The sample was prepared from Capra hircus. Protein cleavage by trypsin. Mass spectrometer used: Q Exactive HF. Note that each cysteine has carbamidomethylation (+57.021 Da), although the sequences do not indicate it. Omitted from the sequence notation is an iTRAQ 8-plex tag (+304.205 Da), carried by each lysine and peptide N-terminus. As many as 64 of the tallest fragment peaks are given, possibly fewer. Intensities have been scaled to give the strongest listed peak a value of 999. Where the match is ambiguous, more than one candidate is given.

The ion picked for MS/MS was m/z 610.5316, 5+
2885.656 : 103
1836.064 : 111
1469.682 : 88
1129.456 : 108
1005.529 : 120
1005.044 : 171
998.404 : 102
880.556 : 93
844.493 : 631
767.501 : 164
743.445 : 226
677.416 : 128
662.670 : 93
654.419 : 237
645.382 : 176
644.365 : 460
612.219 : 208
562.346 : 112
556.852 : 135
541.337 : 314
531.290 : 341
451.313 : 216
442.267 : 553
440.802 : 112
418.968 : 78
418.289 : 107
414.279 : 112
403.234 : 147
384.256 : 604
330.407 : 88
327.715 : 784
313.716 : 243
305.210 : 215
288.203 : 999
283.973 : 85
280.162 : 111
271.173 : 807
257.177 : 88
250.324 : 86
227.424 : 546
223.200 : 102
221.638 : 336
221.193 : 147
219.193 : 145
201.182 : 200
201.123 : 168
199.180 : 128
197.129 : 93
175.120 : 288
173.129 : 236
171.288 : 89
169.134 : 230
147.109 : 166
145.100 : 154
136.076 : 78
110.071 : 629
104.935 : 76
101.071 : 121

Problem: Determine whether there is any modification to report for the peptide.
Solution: No.

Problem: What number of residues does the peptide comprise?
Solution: Length: 25 residues.

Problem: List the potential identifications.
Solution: HVIIIMTDGLHNMGGDPVTVIQDIR - 99%

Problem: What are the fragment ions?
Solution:
288.203,y2
271.173,b2++
327.715,b3++
844.493,y7
110.071,Imm-H
384.256,b4++
442.267,b1
644.365,y5
531.290,y4
221.638,b1++
541.337,b2
175.120,y1
654.419,b3
173.129,internal VT-CO
169.134,internal PV-CO
743.445,y6
305.210,whole tag
201.123,internal VT
767.501,b4
403.234,y3
556.852,b7++
101.071,Imm-Q
440.802,b5++
414.279,a1
197.129,internal PV

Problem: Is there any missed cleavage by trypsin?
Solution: None were missed.